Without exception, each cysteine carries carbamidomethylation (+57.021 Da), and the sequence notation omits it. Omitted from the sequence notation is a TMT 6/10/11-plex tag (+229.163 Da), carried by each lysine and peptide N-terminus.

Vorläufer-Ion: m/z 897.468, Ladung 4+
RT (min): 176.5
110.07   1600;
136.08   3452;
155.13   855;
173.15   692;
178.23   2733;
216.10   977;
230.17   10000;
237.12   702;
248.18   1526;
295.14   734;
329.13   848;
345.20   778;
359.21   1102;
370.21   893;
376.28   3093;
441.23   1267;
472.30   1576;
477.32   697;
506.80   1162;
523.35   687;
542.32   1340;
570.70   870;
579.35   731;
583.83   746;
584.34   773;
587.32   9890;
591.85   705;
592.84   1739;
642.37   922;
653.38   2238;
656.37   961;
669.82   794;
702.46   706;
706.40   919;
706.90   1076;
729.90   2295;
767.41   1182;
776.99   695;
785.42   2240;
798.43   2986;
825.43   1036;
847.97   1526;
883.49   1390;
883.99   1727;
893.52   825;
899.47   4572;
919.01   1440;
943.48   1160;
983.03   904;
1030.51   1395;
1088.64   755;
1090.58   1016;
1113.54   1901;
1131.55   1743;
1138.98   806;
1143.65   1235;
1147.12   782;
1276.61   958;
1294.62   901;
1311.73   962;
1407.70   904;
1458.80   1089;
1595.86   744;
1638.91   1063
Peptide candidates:
1. ELDPTNMTYITNQAAVHFEKGDYNK, 99%
PTMs: only the fixed ones | Monoisotopic mass: 3585.8382 Da | Matched intensity: 69% | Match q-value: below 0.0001 | Observed mass: 3585.843 Da | Residues the ladder does not order: P4-T5, T11-N12, G21-D22, Y23-N24
Explained peaks: 110.07 imm. H; 136.08 imm. Y; 216.10 int. TN; 230.17 tag ion; 359.21 b1; 376.28 y1; 472.30 b2; 587.32 b3; 591.85 y6++; 653.38 y3; 656.37 y7++; 729.90 y8++; 767.41 b5-H2O; 785.42 b5; 798.43 y9++; 825.43 y5; 847.97 y10++; 883.49 y11++; 883.99 y11++ isotope; 899.47 b6; 919.01 y12++; 983.03 y13++; 1030.51 b7; 1090.58 y15++; 1113.54 b8-H2O; 1131.55 b8; 1147.12 y16++; 1276.61 b9-H2O; 1294.62 b9; 1311.73 y7; 1407.70 b10; 1458.80 y8; 1595.86 y9

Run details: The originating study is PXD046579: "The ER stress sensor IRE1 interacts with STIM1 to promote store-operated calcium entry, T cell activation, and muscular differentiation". Sample organism: Mus musculus. Phosphoproteomic comparison of IRE1 knockout mouse embryonic fibroblasts with knockout cells re-expressing HA-tagged IRE1, grown in 25 mM glucose medium. Biological replicates of both genotypes were TMT-labelled, pooled and analysed in a single multiplexed run after phosphopeptide enrichment. The digestion used trypsin. The fragmentation method was HCD, and the measurements were made on Orbitrap Fusion Lumos.